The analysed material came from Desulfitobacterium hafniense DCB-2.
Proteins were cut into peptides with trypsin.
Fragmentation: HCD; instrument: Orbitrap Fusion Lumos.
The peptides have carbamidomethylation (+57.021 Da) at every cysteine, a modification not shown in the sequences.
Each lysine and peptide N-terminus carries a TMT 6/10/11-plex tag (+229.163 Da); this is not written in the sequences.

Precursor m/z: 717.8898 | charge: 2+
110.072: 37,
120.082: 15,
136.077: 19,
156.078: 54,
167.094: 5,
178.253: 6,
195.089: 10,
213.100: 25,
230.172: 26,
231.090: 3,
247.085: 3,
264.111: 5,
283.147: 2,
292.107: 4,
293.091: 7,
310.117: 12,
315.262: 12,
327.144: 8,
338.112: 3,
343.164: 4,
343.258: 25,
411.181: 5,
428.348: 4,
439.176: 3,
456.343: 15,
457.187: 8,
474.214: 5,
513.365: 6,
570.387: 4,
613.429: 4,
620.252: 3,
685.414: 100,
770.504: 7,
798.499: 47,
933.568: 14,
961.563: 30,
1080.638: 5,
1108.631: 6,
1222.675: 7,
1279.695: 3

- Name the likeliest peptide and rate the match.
  LIGGDLYFNGH (confident)

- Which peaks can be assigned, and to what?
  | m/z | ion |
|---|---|
| 110.072 | immonium H |
| 120.082 | immonium F |
| 136.077 | immonium Y |
| 156.078 | y1 |
| 195.089 | y2-H2O |
| 213.100 | y2 |
| 230.172 | tag ion |
| 310.117 | y3-NH3 |
| 315.262 | a1 |
| 327.144 | y3 |
| 343.164 | internal-IGGD |
| 343.258 | b1 |
| 428.348 | a2 |
| 456.343 | b2 |
| 457.187 | y4-NH3 |
| 474.214 | y4 |
| 513.365 | b3 |
| 570.387 | b4 |
| 620.252 | y5-NH3 |
| 685.414 | b5 |
| 770.504 | a6 |
| 798.499 | b6 |
| 933.568 | a7 |
| 961.563 | b7 |
| 1080.638 | a8 |
| 1108.631 | b8 |
| 1222.675 | b9 |
| 1279.695 | b10 |